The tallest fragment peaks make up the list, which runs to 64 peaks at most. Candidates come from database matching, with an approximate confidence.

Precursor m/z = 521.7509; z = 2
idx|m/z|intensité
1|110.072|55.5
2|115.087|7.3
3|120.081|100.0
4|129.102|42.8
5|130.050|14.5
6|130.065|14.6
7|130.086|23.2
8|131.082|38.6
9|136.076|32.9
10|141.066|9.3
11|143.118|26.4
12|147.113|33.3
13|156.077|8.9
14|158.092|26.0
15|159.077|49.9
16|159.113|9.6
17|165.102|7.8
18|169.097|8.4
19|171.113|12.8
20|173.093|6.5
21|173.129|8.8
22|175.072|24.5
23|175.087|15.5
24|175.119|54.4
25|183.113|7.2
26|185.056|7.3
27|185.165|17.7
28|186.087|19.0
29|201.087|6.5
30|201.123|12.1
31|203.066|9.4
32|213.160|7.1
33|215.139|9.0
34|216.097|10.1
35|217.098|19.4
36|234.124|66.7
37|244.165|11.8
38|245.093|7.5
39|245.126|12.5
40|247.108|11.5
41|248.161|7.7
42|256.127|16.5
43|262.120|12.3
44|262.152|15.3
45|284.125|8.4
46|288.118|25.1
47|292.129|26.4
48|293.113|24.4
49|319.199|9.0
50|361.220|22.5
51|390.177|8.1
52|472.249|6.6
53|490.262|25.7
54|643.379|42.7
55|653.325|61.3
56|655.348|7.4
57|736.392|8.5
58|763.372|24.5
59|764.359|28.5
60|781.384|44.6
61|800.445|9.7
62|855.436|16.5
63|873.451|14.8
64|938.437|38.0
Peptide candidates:
- NFQYEVSR | confident, 99%
Modifications: none
Formula: C46H67N13O15
Matched intensity: 44%
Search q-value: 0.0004
Observed mass: 1041.487 Da
Order not shown by the fragments: N1-F2
Peaks accounted for:
120.081 imm(F)
136.076 imm(Y)
158.092 y1-NH3
175.119 y1
234.124 a2
245.093 b2-NH3
245.126 y2-NH3
262.120 b2
262.152 y2
292.129 int. QY
293.113 int. YE
361.220 y3
390.177 b3
472.249 y4-H2O
490.262 y4
653.325 y5
763.372 y6-H2O
764.359 y6-NH3
781.384 y6

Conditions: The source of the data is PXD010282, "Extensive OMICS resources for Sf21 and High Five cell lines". Species listed for the study: Spodoptera frugiperda and Trichoplusia ni. Sample conditions: strain: Sf21; material: cells; extract: tryptic peptides, high pH reversed-phase prefractionated; method: MaxQuant Andromeda peak list, HCD FTMS. Protein cleavage by trypsin. Note that fragments of known charge are reported as if singly charged.